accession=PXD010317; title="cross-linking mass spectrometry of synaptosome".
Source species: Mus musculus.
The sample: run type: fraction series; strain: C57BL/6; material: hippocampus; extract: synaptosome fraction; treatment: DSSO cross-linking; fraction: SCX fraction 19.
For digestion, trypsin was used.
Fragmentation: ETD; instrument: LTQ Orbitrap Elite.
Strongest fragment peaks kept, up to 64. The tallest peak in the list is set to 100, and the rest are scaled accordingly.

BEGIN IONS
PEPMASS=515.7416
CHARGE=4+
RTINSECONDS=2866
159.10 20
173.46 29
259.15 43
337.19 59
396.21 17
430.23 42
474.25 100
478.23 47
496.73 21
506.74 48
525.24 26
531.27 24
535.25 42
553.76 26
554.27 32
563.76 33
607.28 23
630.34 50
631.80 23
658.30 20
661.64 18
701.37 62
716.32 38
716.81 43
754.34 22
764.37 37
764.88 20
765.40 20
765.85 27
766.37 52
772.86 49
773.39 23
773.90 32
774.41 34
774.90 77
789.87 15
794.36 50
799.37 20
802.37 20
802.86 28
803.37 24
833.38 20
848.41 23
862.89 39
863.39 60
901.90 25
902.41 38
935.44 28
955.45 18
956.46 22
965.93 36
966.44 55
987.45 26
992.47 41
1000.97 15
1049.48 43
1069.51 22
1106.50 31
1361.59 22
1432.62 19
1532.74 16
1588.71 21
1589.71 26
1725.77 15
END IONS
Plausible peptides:
1. AFTHGVAM[Oxidation]SGGGGVNMASHQK (confident, 99%)
Modified residues: oxidation on M8
Error: +0.4 ppm
Share of listed intensity explained: 69%
Backbone bonds with an ion: 17 of 20
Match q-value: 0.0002
From protein: Gamma-adducin (Add3, Q9QYB5)
Residues: 343-363
Precursor neutral mass: 2058.937 Da
Residues whose order the peaks leave open: F2-T3, G13-V14, N15-M16
What each peak is:
474.25 → c4
701.37 → c7
863.39 → z18^2 13C
337.19 → c3
966.44 → c20^2 13C
630.34 → c6
794.36 → z17^2
506.74 → z10^2
478.23 → z9^2
716.81 → z15^2 13C
1049.48 → c11
259.15 → z2
535.25 → z11^2
992.47 → c10
862.89 → z18^2
716.32 → z15^2
965.93 → c20^2
563.76 → z12^2
554.27 → z5
1106.50 → c12
935.44 → c9
765.85 → z16^2
525.24 → c11^2
553.76 → c12^2
1589.71 → z17+H 13C
901.90 → c19^2
531.27 → c5
607.28 → z13^2
848.41 → c8
631.80 → c14^2
1069.51 → z11
1361.59 → z14+H
956.46 → z9+H
754.34 → c16^2
496.73 → c10^2
1588.71 → z17+H
833.38 → c18^2
658.30 → z20^3
799.37 → z7
955.45 → z9
396.21 → z3
789.87 → c17^2